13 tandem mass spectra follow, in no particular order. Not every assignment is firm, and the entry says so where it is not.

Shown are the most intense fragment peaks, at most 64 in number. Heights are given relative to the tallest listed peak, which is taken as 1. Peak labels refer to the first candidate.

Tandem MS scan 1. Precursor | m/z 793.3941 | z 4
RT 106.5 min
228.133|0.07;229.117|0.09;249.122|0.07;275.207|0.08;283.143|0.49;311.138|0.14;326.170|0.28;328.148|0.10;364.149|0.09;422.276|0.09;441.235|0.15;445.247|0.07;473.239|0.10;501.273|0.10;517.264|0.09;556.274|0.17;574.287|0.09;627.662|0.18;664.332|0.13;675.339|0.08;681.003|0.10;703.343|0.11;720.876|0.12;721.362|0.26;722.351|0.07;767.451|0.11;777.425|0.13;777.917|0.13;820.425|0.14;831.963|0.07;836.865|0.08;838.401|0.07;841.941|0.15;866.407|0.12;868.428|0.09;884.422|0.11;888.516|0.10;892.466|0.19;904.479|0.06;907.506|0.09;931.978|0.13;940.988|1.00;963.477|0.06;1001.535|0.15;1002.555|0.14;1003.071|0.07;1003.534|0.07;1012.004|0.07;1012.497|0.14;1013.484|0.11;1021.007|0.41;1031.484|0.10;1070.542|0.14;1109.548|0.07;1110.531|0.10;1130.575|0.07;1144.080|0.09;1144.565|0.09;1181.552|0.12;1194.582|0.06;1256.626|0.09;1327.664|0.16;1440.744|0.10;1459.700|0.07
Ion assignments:
* 275.207 = y(2)
* 422.276 = y(3)
* 907.506 = y(7)
* 1109.548 = y(9)
* 1256.626 = y(10)
* 1327.664 = y(11)
* 664.332 = y(11)^2
* 1440.744 = y(12)
* 720.876 = y(12)^2
* 777.425 = y(13)^2
* 841.941 = y(14)^2
* 892.466 = y(15)^2
* 940.988 = y(16)^2
* 627.662 = y(16)^3
* 1021.007 = y(17)^2
* 681.003 = y(17)^3
* 1070.542 = y(18)^2
* 1144.080 = y(19)^2
* 1194.582 = y(20)^2
* 311.138 = b(2)
* 884.422 = b(7)
* 1031.484 = b(8)
* 1130.575 = b(9)
* 445.247 = y(7)-H2O^2
* 931.978 = y(16)-H2O^2
* 1012.004 = y(17)-H2O^2
* 1012.497 = y(17)-NH3^2
* 866.407 = b(7)-H2O
* 1013.484 = b(8)-H2O
* 283.143 = a(2)
* 229.117 = int(LD)
* 249.122 = int(FT)
* 326.170 = int(PLD)
* 328.148 = int(PTE)
* 364.149 = int(DFT)
* 441.235 = int(PTEI)
* 473.239 = int(PLDF)
* 574.287 = int(PLDFT)
Proposed sequence: FYPLDFTFVC[Carbamidomethyl]PTEIIAFSDRAEEFKK (very high)
PTMs: carbamidomethylation on C10
Mass error: +0.1 ppm
Bonds covered: 16 of 25
Order not fixed by the main ion series: F1-Y2, P3-F6, S18-D19, R20-E23

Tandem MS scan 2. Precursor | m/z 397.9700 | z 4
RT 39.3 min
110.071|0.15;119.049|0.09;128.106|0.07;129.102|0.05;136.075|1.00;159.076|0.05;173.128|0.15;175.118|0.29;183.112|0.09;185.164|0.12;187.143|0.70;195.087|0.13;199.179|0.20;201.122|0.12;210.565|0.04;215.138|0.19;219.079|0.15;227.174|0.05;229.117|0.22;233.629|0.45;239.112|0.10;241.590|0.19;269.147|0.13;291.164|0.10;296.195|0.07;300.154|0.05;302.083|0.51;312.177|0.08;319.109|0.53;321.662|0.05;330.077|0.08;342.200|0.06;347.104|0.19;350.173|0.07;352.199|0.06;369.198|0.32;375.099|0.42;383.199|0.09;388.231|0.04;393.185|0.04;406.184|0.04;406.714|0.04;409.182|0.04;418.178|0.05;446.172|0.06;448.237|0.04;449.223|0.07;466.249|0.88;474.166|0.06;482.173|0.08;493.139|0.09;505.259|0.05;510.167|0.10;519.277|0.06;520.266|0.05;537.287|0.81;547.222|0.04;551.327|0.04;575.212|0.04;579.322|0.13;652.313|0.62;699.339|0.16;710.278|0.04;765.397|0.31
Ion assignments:
* 175.118 = y(1)
* 312.177 = y(2)
* 369.198 = y(3)
* 466.249 = y(4)
* 233.629 = y(4)^2
* 537.287 = y(5)
* 269.147 = y(5)^2
* 652.313 = y(6)
* 765.397 = y(7)
* 383.199 = y(7)^2
* 448.237 = y(4)-H2O
* 449.223 = y(4)-NH3
* 520.266 = y(5)-NH3
* 159.076 = b(2)-NH3^2
* 187.143 = int(IT-CO)
* 195.087 = int(GH)
* 199.179 = int(II-CO)
* 201.122 = int(ID-CO)
* 215.138 = int(IT)
* 227.174 = int(II)
* 229.117 = int(ID)
* 300.154 = int(IDA)
* 342.200 = int(IID)
* 110.071 = H immonium
* 136.075 = Y immonium
Proposed sequence: [Acetyl]-KYYITIIDAPGHR (high)
PTMs: acetylation on the N-terminus
Mass error: +6.3 ppm
Bonds covered: 7 of 12
Order not fixed by the main ion series: K1-I6

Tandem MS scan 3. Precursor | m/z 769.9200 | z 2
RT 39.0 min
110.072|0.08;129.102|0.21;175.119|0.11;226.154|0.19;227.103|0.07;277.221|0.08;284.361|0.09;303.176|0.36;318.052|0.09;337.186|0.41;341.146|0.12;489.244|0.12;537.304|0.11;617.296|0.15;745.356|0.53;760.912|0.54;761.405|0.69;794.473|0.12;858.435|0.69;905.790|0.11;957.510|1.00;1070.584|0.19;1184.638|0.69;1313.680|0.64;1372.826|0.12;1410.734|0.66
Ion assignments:
* 175.119 = y(1)
* 303.176 = y(2)
* 489.244 = y(4)
* 617.296 = y(5)
* 745.356 = y(6)
* 858.435 = y(7)
* 957.510 = y(8)
* 1070.584 = y(9)
* 1184.638 = y(10)
* 1313.680 = y(11)
* 1410.734 = y(12)
* 226.154 = b(2)
* 794.473 = b(7)
* 337.186 = b(3)-H2O
* 760.912 = parent-H2O^2
* 761.405 = parent-NH3^2
* 227.103 = int(PE)
* 341.146 = int(PEN)
Proposed sequence: KPENIVLQQGEQR (very high)
PTMs: none
Mass error: +2.7 ppm
Bonds covered: 11 of 12
Order not fixed by the main ion series: G10-E11

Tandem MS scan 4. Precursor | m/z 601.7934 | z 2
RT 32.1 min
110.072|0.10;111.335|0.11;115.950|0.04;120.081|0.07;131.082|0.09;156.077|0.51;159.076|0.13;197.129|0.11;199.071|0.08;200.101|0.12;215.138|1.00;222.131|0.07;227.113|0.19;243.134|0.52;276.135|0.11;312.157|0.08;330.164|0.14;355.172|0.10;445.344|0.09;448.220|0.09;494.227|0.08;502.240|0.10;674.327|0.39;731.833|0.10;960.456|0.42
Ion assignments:
* 156.077 = y(1)
* 227.113 = y(2)
* 355.172 = y(3)
* 502.240 = y(4)
* 674.327 = y(6)
* 960.456 = y(9)
* 243.134 = b(2)
* 330.164 = b(3)
* 312.157 = b(3)-H2O
* 215.138 = a(2)
* 131.082 = int(SA-CO)
* 159.076 = int(SA)
* 200.101 = int(AQ)
* 276.135 = int(FQ)
* 448.220 = int(QATF)
* 110.072 = H immonium
* 120.081 = F immonium
Proposed sequence: LESAQATFQAH (very high)
PTMs: none
Mass error: -0.4 ppm
Bonds covered: 7 of 10
Order not fixed by the main ion series: L1-E2, A4-Q5, A6-T7

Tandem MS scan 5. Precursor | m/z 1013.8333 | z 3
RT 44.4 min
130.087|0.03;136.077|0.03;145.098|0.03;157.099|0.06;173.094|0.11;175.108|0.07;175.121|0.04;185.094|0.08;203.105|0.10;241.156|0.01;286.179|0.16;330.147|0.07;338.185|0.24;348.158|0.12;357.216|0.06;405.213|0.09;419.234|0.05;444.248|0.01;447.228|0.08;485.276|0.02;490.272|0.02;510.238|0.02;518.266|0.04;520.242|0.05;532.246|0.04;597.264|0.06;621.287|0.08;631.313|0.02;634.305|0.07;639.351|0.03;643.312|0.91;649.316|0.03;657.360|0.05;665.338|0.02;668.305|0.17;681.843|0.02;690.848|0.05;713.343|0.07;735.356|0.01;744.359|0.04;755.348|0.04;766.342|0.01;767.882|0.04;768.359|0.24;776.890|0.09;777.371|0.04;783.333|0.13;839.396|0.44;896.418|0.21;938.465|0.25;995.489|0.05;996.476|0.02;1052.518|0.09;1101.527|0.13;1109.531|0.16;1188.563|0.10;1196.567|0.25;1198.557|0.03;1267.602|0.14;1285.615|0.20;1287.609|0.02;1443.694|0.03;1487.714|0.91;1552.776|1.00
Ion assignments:
* 175.121 = y(1)
* 405.213 = y(3)
* 520.242 = y(4)
* 621.287 = y(5)
* 768.359 = y(6)
* 839.396 = y(7)
* 938.465 = y(8)
* 1101.527 = y(9)
* 1188.563 = y(10)
* 1285.615 = y(11)
* 643.312 = y(11)^2
* 1487.714 = y(13)
* 744.359 = y(13)^2
* 1267.602 = y(11)-H2O
* 634.305 = y(11)-H2O^2
* 735.356 = y(13)-H2O^2
* 157.099 = int(PS-CO)
* 175.108 = int(TT-CO)
* 185.094 = int(PS)
* 203.105 = int(TT)
* 330.147 = int(PSY-H2O)
* 348.158 = int(PSY)
* 419.234 = int(VAFT)
* 447.228 = int(PSYV)
* 518.266 = int(PSYVA)
* 665.338 = int(PSYVAF)
* 136.077 = Y immonium
Proposed sequence: QGRVEILANDQGNR[Deamidated]TTPSYVAFTDTER (very low) or Q[Deamidated]GRVEILANDQGNRTTPSYVAFTDTER (very low) or QGRVEILANDQ[Deamidated]GNRTTPSYVAFTDTER (very low) or QGRVEILAN[Deamidated]DQGNRTTPSYVAFTDTER (very low)

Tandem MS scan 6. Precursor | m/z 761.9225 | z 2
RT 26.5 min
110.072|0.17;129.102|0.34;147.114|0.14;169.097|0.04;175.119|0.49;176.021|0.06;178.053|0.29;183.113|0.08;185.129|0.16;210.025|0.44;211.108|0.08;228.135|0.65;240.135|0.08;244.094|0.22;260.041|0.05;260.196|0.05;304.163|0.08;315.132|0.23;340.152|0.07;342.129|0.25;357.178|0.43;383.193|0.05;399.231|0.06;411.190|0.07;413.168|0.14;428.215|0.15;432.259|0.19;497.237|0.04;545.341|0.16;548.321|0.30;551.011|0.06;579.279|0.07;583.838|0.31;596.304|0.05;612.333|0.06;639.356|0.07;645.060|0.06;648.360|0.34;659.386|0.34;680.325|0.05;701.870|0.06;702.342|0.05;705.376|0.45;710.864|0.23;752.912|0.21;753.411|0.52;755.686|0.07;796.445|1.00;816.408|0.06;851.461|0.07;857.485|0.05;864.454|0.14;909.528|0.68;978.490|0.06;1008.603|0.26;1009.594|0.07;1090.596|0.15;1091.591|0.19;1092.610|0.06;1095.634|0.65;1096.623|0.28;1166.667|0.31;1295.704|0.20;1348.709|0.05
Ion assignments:
* 175.119 = y(1)
* 304.163 = y(2)
* 432.259 = y(3)
* 545.341 = y(4)
* 659.386 = y(5)
* 796.445 = y(6)
* 909.528 = y(7)
* 1008.603 = y(8)
* 1095.634 = y(9)
* 548.321 = y(9)^2
* 1166.667 = y(10)
* 583.838 = y(10)^2
* 1295.704 = y(11)
* 648.360 = y(11)^2
* 705.376 = y(12)^2
* 228.135 = b(2)
* 357.178 = b(3)
* 428.215 = b(4)
* 864.454 = b(8)
* 978.490 = b(9)
* 1091.591 = b(10)
* 1348.709 = b(12)
* 639.356 = y(11)-H2O^2
* 211.108 = b(2)-NH3
* 340.152 = b(3)-NH3
* 411.190 = b(4)-NH3
* 497.237 = b(5)-H2O
* 596.304 = b(6)-H2O
* 752.912 = parent-H2O^2
* 753.411 = parent-NH3^2
* 244.094 = int(NE)
* 315.132 = int(NEA)
* 110.072 = H immonium
Proposed sequence: LNEASVLHNLKER (very high)
PTMs: none
Mass error: +2.7 ppm
Bonds covered: 12 of 12
Order not fixed by the main ion series: none

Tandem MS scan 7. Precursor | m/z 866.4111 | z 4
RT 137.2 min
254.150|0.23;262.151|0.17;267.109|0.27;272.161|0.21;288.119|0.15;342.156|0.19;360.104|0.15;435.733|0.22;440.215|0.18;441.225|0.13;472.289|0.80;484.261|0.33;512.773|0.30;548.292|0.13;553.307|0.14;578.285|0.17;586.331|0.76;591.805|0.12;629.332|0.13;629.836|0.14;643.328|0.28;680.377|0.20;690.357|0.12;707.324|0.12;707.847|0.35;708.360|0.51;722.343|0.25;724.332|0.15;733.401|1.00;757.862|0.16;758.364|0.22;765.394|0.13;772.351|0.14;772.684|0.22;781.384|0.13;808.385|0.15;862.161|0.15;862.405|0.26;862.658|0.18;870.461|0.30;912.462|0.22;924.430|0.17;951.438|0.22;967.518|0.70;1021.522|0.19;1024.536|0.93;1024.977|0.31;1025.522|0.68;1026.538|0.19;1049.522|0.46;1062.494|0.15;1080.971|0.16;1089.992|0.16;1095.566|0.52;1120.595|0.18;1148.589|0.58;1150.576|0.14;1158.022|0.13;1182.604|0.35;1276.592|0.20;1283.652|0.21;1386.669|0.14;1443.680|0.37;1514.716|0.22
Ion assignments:
* 262.151 = y(2)
* 472.289 = y(4)
* 586.331 = y(5)
* 733.401 = y(6)
* 870.461 = y(7)
* 435.733 = y(7)^2
* 967.518 = y(8)
* 484.261 = y(8)^2
* 1024.536 = y(9)
* 512.773 = y(9)^2
* 1095.566 = y(10)
* 548.292 = y(10)^2
* 1182.604 = y(11)
* 591.805 = y(11)^2
* 1283.652 = y(12)
* 1443.680 = y(13)
* 722.343 = y(13)^2
* 951.438 = y(18)^2
* 781.384 = b(14)^2
* 690.357 = b(7)-H2O
* 862.161 = parent-NH3^4
* 267.109 = int(HE)
* 288.119 = int(TEG)
* 342.156 = int(HGF)
* 441.225 = int(GFHV)
* 862.405 = parent-NH3^4 iso1
* 862.658 = parent-NH3^4 iso2
Proposed sequence: LTEGLHGFHVHEFGDNTAGC[Carbamidomethyl]TSAGPHFNPLSR (high)
PTMs: carbamidomethylation on C20
Mass error: +5.6 ppm
Bonds covered: 12 of 31
Order not fixed by the main ion series: L1-G14, D15-G19, P29-L30, S31-R32

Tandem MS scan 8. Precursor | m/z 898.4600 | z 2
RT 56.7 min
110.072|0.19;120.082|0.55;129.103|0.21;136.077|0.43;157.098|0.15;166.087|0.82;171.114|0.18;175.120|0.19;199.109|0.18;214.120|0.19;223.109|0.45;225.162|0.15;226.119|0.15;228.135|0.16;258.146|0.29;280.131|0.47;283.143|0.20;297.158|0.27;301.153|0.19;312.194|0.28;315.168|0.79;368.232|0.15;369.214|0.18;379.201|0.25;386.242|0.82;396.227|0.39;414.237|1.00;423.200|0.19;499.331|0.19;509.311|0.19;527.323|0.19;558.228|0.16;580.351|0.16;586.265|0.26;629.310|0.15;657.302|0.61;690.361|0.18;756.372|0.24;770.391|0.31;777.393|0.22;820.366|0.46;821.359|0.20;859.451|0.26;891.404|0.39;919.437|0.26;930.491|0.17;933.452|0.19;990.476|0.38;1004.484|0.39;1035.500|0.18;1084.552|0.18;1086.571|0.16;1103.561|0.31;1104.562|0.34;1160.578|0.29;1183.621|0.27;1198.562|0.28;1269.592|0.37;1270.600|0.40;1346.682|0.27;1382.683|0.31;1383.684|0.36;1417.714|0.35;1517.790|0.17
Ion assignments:
* 166.087 = y(1)
* 223.109 = y(2)
* 280.131 = y(3)
* 379.201 = y(4)
* 1035.500 = y(10)
* 1198.562 = y(11)
* 1269.592 = y(12)
* 1382.683 = y(13)
* 258.146 = b(3)
* 315.168 = b(4)
* 414.237 = b(5)
* 527.323 = b(6)
* 1084.552 = b(11)
* 1183.621 = b(12)
* 1346.682 = b(13)
* 1417.714 = b(14)
* 297.158 = b(4)-H2O
* 396.227 = b(5)-H2O
* 509.311 = b(6)-H2O
* 580.351 = b(7)-H2O
* 386.242 = a(5)
* 499.331 = a(6)
* 129.103 = int(GV-CO)
* 157.098 = int(GV)
* 171.114 = int(GI)
* 214.120 = int(VGG)
* 228.135 = int(GIG)
* 423.200 = int(GEHV)
* 110.072 = H immonium
* 120.082 = F immonium
* 136.077 = Y immonium
* 1270.600 = y(12) iso1
* 1383.684 = y(13) iso1
Proposed sequence: SGIGVIAYGEHVYAVGGF (very high)
PTMs: none
Mass error: +6.3 ppm
Bonds covered: 13 of 17
Order not fixed by the main ion series: S1-I3, G9-H11

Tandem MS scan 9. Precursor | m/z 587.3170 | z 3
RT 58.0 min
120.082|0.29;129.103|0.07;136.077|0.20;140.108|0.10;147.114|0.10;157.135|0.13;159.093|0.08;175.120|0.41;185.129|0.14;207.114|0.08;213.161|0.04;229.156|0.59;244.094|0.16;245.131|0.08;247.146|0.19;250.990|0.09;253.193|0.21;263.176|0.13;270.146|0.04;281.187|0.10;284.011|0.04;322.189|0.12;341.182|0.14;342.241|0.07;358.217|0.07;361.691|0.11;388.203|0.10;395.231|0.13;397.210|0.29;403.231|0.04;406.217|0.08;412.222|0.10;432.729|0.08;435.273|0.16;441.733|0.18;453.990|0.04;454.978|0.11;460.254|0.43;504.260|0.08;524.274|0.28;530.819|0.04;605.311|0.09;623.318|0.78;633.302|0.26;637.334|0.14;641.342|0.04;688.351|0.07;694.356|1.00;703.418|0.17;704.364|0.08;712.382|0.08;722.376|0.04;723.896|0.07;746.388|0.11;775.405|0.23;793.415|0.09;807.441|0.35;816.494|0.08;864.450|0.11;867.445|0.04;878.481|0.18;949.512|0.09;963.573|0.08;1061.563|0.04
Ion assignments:
* 175.120 = y(1)
* 403.231 = y(3)
* 460.254 = y(4)
* 623.318 = y(5)
* 694.356 = y(6)
* 807.441 = y(7)
* 878.481 = y(8)
* 949.512 = y(9)
* 775.405 = y(15)^2
* 605.311 = y(5)-H2O
* 722.376 = b(7)-H2O
* 793.415 = b(8)-H2O
* 864.450 = b(9)-H2O
* 136.077 = Y immonium
Proposed sequence: PIIN[Deamidated]EATAAAIAYGLDR (very high)
PTMs: deamidation on N4
Mass error: +7.9 ppm
Bonds covered: 9 of 16
Order not fixed by the main ion series: P1-I2, I3-A8, L15-D16

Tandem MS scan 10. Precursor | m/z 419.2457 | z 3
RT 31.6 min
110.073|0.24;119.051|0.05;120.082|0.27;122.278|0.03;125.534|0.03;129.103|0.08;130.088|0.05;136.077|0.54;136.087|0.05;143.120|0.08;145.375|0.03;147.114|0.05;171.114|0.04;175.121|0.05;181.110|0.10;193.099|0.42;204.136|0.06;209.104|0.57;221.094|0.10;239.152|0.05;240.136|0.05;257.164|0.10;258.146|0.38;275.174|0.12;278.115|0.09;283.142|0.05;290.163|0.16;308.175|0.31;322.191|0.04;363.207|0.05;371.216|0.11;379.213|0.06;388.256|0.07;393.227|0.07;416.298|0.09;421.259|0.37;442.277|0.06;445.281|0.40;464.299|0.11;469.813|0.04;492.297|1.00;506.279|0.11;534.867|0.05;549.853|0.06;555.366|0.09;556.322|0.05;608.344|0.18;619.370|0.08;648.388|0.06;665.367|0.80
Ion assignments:
* 147.114 = y(1)
* 275.174 = y(2)
* 388.256 = y(3)
* 445.281 = y(4)
* 608.344 = y(5)
* 665.367 = y(6)
* 209.104 = b(2)
* 308.175 = b(3)
* 421.259 = b(4)
* 492.297 = b(5)
* 648.388 = b(7)
* 129.103 = y(1)-H2O
* 130.088 = y(1)-NH3
* 257.164 = y(2)-H2O
* 258.146 = y(2)-NH3
* 290.163 = b(3)-H2O
* 181.110 = a(2)
* 464.299 = a(5)
* 143.120 = int(AV-CO)
* 171.114 = int(AV)
* 193.099 = int(GY-CO)
* 221.094 = int(GY)
* 278.115 = int(GYG)
* 110.073 = H immonium
* 136.077 = Y immonium
Proposed sequence: HAVLAVGYGIQK (very high)
PTMs: none
Mass error: +5.4 ppm
Bonds covered: 10 of 11
Order not fixed by the main ion series: H1-A2

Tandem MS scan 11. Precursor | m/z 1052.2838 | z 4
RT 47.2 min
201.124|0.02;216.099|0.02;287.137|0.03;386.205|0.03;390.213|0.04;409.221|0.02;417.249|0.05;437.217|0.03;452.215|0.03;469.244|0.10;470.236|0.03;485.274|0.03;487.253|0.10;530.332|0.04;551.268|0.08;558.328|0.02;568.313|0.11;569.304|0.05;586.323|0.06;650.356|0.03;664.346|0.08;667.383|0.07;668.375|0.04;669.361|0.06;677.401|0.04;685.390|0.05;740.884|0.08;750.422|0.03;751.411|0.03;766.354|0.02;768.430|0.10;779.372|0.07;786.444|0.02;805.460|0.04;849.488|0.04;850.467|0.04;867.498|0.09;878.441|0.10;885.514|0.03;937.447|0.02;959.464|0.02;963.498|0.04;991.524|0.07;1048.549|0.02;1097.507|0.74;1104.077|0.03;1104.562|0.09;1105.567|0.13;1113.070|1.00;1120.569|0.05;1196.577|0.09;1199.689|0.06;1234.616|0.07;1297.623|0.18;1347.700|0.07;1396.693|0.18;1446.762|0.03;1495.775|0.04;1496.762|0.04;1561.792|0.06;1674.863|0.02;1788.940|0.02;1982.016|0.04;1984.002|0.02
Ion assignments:
* 390.213 = y(3)
* 766.354 = y(6)
* 1097.507 = y(9)
* 1196.577 = y(10)
* 1297.623 = y(11)
* 1396.693 = y(12)
* 1495.775 = y(13)
* 1982.016 = y(18)
* 991.524 = b(9)
* 487.253 = b(9)-H2O^2
* 1104.562 = b(10)-H2O
* 1674.863 = b(15)-H2O
* 1104.077 = b(20)-H2O^2
* 1347.700 = b(25)-NH3^2
* 1446.762 = b(27)-NH3^2
* 201.124 = a(2)
* 216.099 = int(TN)
* 287.137 = int(TNA)
* 386.205 = int(VTNA)
Proposed sequence: EVSSM[Oxidation]VLTKMKEIAEAYLGKTVTNAVVTVPAYFNDSQR (low) or EVSSMVLTKM[Oxidation]KEIAEAYLGKTVTNAVVTVPAYFNDSQR (very low)

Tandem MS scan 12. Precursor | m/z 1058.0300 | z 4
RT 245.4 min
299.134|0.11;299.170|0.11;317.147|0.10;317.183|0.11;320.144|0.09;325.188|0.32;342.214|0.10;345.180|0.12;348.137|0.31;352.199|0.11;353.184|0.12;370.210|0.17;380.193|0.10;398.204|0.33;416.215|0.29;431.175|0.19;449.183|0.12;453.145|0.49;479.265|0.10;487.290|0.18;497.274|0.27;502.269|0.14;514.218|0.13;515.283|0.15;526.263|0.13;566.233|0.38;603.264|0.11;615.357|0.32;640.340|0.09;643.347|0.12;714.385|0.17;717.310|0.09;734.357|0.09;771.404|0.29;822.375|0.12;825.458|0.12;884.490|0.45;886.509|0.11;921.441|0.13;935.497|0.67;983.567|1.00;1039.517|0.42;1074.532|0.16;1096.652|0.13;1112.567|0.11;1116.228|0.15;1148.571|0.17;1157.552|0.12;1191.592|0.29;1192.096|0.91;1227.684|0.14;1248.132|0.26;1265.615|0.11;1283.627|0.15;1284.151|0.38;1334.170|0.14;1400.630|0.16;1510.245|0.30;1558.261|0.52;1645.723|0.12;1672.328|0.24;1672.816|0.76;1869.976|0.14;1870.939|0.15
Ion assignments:
* 502.269 = y(4)
* 615.357 = y(5)
* 886.509 = y(8)
* 983.567 = y(9)
* 1096.652 = y(10)
* 1227.684 = y(11)
* 825.458 = y(14)^2
* 1869.976 = y(16)
* 935.497 = y(16)^2
* 1074.532 = y(18)^2
* 1191.592 = y(20)^2
* 1248.132 = y(21)^2
* 1283.627 = y(22)^2
* 1334.170 = y(23)^2
* 345.180 = b(4)
* 643.347 = b(7)
* 1039.517 = b(11)-H2O
* 1870.939 = b(19)-CH4SO
* 317.183 = a(4)
* 299.170 = int(VQA)
* 370.210 = int(QAGI)
Proposed sequence: VSTGVQAGIPM[Oxidation]PC[Carbamidomethyl]FTTALSFYDGYRHEMLPASLIQAQR (high)
PTMs: oxidation on M11 and carbamidomethylation on C13
Mass error: +8.6 ppm
Bonds covered: 15 of 37
Order not fixed by the main ion series: V1-G4, V5-A7, G8-T15, S19-F20, Y21-D22, G23-Y24, R25-E27, A31-L33, Q35-R38

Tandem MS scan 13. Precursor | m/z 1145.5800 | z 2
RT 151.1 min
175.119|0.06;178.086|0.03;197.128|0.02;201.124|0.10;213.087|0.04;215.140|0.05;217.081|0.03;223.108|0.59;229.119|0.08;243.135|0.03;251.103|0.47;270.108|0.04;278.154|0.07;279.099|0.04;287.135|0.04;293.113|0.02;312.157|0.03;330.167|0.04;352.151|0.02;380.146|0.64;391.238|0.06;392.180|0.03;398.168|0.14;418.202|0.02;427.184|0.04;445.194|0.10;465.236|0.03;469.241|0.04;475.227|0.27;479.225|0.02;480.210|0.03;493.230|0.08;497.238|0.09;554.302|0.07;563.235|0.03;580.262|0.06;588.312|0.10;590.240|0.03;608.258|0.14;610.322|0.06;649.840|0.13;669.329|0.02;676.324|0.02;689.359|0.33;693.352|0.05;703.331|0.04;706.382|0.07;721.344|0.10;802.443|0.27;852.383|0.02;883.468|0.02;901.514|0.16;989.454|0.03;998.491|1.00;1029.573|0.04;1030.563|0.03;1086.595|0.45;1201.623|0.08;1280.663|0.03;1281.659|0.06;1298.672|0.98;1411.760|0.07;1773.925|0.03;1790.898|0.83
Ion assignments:
* 175.119 = y(1)
* 418.202 = y(3)
* 475.227 = y(4)
* 588.312 = y(5)
* 689.359 = y(6)
* 802.443 = y(7)
* 901.514 = y(8)
* 1029.573 = y(9)
* 1086.595 = y(10)
* 1201.623 = y(11)
* 1298.672 = y(12)
* 649.840 = y(12)^2
* 1411.760 = y(13)
* 706.382 = y(13)^2
* 1790.898 = y(16)
* 201.124 = b(2)
* 330.167 = b(3)
* 287.135 = y(2)-NH3
* 1280.663 = y(12)-H2O
* 312.157 = b(3)-H2O
* 197.128 = int(IT-H2O)
* 213.087 = int(PD)
* 215.140 = int(IT)
* 223.108 = int(SY-CO)
* 243.135 = int(LE)
* 251.103 = int(SY)
* 270.108 = int(PDG)
* 293.113 = int(YE)
* 380.146 = int(SYE)
* 398.168 = int(PDGQ)
* 493.230 = int(SYEL)
* 497.238 = int(PDGQV)
* 610.322 = int(PDGQVI)
Proposed sequence: SLEK[Acetyl]SYELPDGQVITIGNER (low) or [Acetyl]-SLEKSYELPDGQVITIGNER (low)

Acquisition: The biological source of the sample is Homo sapiens. Precursor fragmentation: HCD.